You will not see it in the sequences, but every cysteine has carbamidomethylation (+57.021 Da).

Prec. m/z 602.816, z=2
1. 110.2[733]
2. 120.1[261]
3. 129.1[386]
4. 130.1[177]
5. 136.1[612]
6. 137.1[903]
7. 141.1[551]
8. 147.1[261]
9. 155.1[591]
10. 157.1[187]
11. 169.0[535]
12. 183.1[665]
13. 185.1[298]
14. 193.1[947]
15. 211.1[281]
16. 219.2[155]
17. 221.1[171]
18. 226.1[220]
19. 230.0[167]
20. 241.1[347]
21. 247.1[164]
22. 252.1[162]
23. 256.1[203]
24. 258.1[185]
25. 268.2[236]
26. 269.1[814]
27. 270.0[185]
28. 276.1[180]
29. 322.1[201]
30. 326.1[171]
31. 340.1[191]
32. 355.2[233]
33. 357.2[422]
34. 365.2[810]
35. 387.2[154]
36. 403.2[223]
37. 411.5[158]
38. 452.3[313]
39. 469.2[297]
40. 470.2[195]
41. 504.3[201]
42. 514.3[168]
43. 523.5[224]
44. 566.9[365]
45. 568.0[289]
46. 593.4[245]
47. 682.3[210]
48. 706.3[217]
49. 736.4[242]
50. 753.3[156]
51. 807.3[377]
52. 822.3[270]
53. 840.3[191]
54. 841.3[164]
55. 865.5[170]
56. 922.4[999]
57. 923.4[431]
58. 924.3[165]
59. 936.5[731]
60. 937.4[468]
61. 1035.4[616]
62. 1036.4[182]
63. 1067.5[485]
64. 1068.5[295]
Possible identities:
1. HMAEVNASPLK(+8.01) [0.99]
Elemental formula: C45[13C]6H85N13[15N]2O16S | Theoretical neutral mass: 1203.6161 Da | Residues whose order the peaks leave open: V5-N6
What each peak is:
1. 110.2[733] unknown
2. 120.1[261] unknown
3. 129.1[386] unknown
4. 130.1[177] unknown
5. 136.1[612] unknown
6. 137.1[903] y1-H2O+
7. 141.1[551] unknown
8. 147.1[261] unknown
9. 155.1[591] y1+
10. 157.1[187] unknown
11. 169.0[535] unknown
12. 183.1[665] unknown
13. 185.1[298] unknown
14. 193.1[947] unknown
15. 211.1[281] unknown
16. 219.2[155] unknown
17. 221.1[171] unknown
18. 226.1[220] unknown
19. 230.0[167] unknown
20. 241.1[347] a2+
21. 247.1[164] unknown
22. 252.1[162] unknown
23. 256.1[203] unknown
24. 258.1[185] unknown
25. 268.2[236] y2+
26. 269.1[814] b2+
27. 270.0[185] unknown
28. 276.1[180] unknown
29. 322.1[201] b3-H2O+
30. 326.1[171] unknown
31. 340.1[191] b3+
32. 355.2[233] unknown
33. 357.2[422] unknown
34. 365.2[810] y3+
35. 387.2[154] unknown
36. 403.2[223] unknown
37. 411.5[158] unknown
38. 452.3[313] y4+
39. 469.2[297] b4+
40. 470.2[195] unknown
41. 504.3[201] unknown
42. 514.3[168] unknown
43. 523.5[224] y5+
44. 566.9[365] unknown
45. 568.0[289] unknown
46. 593.4[245] unknown
47. 682.3[210] b6+
48. 706.3[217] unknown
49. 736.4[242] y7+
50. 753.3[156] b7+
51. 807.3[377] unknown
52. 822.3[270] b8-H2O+
53. 840.3[191] b8+
54. 841.3[164] unknown
55. 865.5[170] y8+
56. 922.4[999] unknown
57. 923.4[431] unknown
58. 924.3[165] unknown
59. 936.5[731] y9+
60. 937.4[468] unknown
61. 1035.4[616] unknown
62. 1036.4[182] unknown
63. 1067.5[485] y10+
64. 1068.5[295] y10+ isotope

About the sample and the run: Sample origin: Homo sapiens. Acquisition instrument: Orbitrap Fusion. Fragment masses are of low resolution, good to about 0.5 m/z.